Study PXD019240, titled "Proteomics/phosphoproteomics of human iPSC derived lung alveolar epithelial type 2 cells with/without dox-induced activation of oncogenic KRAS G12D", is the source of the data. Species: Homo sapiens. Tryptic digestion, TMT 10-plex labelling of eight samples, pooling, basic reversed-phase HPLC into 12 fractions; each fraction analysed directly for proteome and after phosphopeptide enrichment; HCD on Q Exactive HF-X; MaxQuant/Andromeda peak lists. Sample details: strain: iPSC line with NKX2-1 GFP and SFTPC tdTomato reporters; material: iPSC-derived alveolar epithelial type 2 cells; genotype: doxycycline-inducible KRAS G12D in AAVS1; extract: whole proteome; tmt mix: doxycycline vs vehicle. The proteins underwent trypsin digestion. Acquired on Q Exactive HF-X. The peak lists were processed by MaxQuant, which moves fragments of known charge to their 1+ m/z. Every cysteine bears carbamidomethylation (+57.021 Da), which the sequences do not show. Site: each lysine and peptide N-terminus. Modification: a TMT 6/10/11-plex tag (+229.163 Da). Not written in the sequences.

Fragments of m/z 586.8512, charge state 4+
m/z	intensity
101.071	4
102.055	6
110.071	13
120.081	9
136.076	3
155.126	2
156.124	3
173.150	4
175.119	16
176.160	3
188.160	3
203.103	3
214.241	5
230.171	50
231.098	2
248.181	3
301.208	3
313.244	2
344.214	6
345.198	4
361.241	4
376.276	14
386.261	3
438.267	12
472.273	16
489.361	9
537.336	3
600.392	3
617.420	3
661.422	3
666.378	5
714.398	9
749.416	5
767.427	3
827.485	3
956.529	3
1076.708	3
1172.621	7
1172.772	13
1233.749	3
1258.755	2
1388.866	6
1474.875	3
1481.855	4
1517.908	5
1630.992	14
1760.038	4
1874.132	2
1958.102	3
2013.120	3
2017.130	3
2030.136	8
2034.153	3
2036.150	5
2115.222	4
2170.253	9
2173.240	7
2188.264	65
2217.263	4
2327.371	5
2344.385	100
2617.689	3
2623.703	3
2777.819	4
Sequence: NQLELELKQEKER, confident, 99%
Modified residues: only the fixed ones; Monoisotopic mass: 2343.3730 Da; Mass error: +1.1 ppm; Intensity explained: 46%; Bonds covered: 8 of 12; Observed mass: 2343.376 Da; Residues whose order the peaks leave open: L7-E10, K11-E12
Peak annotations: 101.071 [imm. Q], 102.055 [imm. E], 175.119 [y1], 230.171 [whole tag], 344.214 [b1], 472.273 [b2], 661.422 [y3], 714.398 [b4], 827.485 [b5], 956.529 [b6], 1258.755 [y6-NH3], 1388.866 [y7], 1517.908 [y8], 1630.992 [y9], 1760.038 [y10], 2344.385 [precursor]